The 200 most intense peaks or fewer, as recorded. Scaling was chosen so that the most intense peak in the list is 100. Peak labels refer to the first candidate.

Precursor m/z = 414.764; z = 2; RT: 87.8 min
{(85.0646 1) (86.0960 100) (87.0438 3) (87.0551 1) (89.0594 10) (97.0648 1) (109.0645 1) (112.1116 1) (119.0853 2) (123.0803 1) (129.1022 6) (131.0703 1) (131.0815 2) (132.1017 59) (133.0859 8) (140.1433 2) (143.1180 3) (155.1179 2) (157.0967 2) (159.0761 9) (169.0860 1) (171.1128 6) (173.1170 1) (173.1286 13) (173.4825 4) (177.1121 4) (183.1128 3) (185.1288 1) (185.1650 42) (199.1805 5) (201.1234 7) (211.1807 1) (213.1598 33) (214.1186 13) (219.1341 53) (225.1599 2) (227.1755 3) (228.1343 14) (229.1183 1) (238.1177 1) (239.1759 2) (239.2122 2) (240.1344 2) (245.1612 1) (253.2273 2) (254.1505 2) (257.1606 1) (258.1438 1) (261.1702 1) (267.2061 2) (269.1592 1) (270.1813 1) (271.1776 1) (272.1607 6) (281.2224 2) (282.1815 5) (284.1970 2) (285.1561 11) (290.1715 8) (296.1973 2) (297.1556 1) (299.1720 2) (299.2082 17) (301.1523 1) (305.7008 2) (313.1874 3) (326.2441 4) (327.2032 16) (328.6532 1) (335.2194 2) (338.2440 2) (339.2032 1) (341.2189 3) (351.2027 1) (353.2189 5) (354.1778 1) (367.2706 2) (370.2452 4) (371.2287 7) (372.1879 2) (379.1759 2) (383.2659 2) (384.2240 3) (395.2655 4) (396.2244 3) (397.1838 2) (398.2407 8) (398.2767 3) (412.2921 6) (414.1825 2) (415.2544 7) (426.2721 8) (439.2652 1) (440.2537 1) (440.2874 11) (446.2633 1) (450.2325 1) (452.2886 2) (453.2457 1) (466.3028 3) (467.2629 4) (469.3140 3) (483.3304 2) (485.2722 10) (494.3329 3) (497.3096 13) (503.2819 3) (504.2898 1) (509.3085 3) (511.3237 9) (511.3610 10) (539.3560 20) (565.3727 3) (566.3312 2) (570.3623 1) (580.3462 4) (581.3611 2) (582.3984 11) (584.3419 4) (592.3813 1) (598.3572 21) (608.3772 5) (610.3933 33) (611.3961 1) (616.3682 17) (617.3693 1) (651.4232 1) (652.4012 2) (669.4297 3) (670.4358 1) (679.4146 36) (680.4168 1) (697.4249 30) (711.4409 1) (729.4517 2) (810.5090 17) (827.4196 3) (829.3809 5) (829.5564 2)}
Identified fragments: 86.0960 is L/I immonium; 129.1022 is internal GV-CO; 131.0815 is internal AS-CO; 132.1017 is y1; 143.1180 is internal LG-CO; 157.0967 is internal GV; 159.0761 is internal AS; 171.1128 is internal LG; 185.1650 is a2; 199.1805 is internal LL-CO; 201.1234 is y2-H2O; 213.1598 is b2; 214.1186 is internal GGV; 219.1341 is y2; 227.1755 is internal LL; 228.1343 is internal LGG; 240.1344 is internal VAS-H2O; 258.1438 is internal VAS; 272.1607 is y3-H2O; 284.1970 is internal LLG; 285.1561 is internal GGVA; 290.1715 is y3; 326.2441 is b3; 327.2032 is internal LGGV; 341.2189 is internal LLGG; 371.2287 is y4-H2O; 383.2659 is b4; 412.2921 is a5; 440.2874 is b5; 446.2633 is y5; 485.2722 is y6-H2O; 503.2819 is y6; 504.2898 is y6 isotope; 511.3610 is a6; 539.3560 is b6; 582.3984 is a7; 592.3813 is b7-H2O; 598.3572 is y7-H2O; 610.3933 is b7; 611.3961 is b7 isotope; 616.3682 is y7; 617.3693 is y7 isotope; 669.4297 is a8; 670.4358 is a8 isotope; 679.4146 is b8-H2O; 680.4168 is b8-H2O isotope; 697.4249 is b8; 711.4409 is y8-H2O; 729.4517 is y8
Rank 1: VLLGGVASL
P(correct): 99%
Modifications: none | Elemental formula: C38H69N9O11 | Intensity explained: 69% | Backbone bonds with an ion: 8 of 8 | Protein: Protein CutA (CUTA, O60888) | Measured neutral mass: 827.513 Da

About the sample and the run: Organism(s): Homo sapiens. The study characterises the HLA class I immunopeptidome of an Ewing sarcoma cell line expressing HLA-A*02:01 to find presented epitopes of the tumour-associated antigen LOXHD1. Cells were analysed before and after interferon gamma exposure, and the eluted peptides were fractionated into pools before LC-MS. Take into account that no protease digestion was applied to these peptides. Instrument: Orbitrap Fusion.